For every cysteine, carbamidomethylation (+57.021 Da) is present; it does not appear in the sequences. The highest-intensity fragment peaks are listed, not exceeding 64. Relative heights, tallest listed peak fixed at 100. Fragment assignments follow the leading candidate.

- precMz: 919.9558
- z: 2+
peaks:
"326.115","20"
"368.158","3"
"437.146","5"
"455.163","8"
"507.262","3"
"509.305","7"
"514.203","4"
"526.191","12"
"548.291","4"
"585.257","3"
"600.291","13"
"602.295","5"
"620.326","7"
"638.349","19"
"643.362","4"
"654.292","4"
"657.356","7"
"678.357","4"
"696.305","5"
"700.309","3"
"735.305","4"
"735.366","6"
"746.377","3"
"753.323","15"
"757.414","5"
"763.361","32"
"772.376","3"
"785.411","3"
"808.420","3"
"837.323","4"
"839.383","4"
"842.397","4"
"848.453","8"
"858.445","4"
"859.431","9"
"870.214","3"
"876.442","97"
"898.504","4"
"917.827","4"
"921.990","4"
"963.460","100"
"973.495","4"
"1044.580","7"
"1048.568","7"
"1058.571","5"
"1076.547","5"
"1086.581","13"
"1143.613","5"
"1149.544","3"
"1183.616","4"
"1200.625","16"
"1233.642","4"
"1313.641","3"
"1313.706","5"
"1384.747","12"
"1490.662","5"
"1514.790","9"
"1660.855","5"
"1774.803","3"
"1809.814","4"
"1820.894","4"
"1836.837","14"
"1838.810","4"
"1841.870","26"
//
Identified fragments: y2+ (326.12), y3+ (455.16), y4+ (526.19), y6+ (696.31), y7+ (753.32), y9+ (963.46), y10+ (1076.55), b5+ (600.29), b6+ (763.36), b7+ (876.44), b8+ (973.50), b9+ (1086.58), b10+ (1143.61), b11+ (1200.63), b12+ (1313.71), b12++ (657.36), b13+ (1384.75), b15+ (1660.86), y3-H2O+ (437.15), y7-H2O+ (735.31), b7-H2O+ (858.45), b7-NH3+ (859.43), a6+ (735.37), a7+ (848.45), internal PIGGLA (509.31)
Rank 1: NLDKEYLPIGGLAEFC
How sure: firm, 99%
Competing matches: -
Theoretical neutral mass: 1837.8920 Da
Error: +2.7 ppm
Matched intensity: 67%
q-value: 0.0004
Species: Mus musculus
Measured neutral mass: 1837.897 Da
Stretches of unproven order: N1-E5

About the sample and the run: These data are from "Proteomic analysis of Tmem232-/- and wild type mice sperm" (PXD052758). The sample was sourced from Mus musculus. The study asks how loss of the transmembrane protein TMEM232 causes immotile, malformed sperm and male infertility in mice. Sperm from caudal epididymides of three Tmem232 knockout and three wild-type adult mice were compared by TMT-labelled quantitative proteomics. The sample: material: sperm from caudal epididymis; time: 8 weeks old; multiplexed genotypes: Tmem232 knockout and wild type. Digestion of the proteins employed trypsin. Acquisition instrument: timsTOF Pro. The peak lists were processed by MaxQuant, which moves fragments of known charge to their 1+ m/z.